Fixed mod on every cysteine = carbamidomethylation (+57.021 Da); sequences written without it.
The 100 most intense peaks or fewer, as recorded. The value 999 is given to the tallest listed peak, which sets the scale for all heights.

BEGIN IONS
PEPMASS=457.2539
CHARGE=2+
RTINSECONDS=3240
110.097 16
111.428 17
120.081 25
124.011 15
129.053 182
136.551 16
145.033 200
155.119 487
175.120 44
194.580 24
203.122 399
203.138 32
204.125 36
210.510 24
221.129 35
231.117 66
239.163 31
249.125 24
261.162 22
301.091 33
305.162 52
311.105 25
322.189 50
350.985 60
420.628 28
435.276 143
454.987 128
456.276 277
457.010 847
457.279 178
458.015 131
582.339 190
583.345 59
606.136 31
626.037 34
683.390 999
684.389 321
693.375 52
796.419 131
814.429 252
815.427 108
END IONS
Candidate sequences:
#1 VMTFLFR: confident, 99%
Modifications: none
Molecular formula: C44H68N10O9S
Monoisotopic mass: 912.4891 Da
Precursor error: +4.5 ppm
Matched intensity: 51%
Annotated peaks: 120.081 (immonium F); 175.120 (y1+); 203.122 (a2+); 204.125 (a2+ M+1); 221.129 (int. TF-CO); 231.117 (b2+); 249.125 (int. TF); 261.162 (int. FL); 305.162 (y2-NH3+); 322.189 (y2+); 435.276 (y3+); 582.339 (y4+); 583.345 (y4+ M+1); 683.390 (y5+); 684.389 (y5+ M+1); 796.419 (y6-H2O+); 814.429 (y6+); 815.427 (y6+ M+1)

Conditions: The sample was prepared from Homo sapiens. For these spectra the fragmentation method was HCD.